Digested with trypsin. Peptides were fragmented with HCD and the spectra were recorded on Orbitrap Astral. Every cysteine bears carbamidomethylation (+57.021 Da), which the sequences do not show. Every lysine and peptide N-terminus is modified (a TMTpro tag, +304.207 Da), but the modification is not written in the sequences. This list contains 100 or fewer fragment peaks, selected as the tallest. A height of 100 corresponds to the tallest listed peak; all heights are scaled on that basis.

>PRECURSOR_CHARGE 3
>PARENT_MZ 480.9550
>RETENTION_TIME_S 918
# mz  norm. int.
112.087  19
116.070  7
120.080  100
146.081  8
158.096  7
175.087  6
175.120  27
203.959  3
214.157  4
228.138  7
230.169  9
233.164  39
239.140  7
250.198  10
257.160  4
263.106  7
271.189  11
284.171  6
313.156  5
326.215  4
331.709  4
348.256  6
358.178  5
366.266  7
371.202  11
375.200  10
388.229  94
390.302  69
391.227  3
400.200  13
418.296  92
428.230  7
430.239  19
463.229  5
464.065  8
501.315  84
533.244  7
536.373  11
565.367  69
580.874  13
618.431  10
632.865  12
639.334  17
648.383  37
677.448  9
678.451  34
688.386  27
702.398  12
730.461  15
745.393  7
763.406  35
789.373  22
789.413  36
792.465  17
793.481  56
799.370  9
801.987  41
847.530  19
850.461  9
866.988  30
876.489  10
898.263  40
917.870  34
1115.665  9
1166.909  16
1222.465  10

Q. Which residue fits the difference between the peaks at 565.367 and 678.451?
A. The residue mass of leucine or isoleucine (L/I) is 113.084, which matches the gap of 113.084.

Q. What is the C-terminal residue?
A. Arginine, symbol R.

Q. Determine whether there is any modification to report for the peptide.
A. No, none to report.

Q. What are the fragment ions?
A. immonium R-NH3 (112.087), immonium F (120.080), y1 (175.120), y2-NH3 (257.160), y3-NH3 (371.202), FLN internal (375.200), y3 (388.229), a1 (390.302), b1 (418.296), y7-NH3++ (430.239), y4 (501.315), b2 (565.367), y5 (648.383), b3 (678.451), y6-H2O (745.393), y6 (763.406), b4 (793.481), y7 (876.489)

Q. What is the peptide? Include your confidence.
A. LFLDFLNVR (confidence 0.99)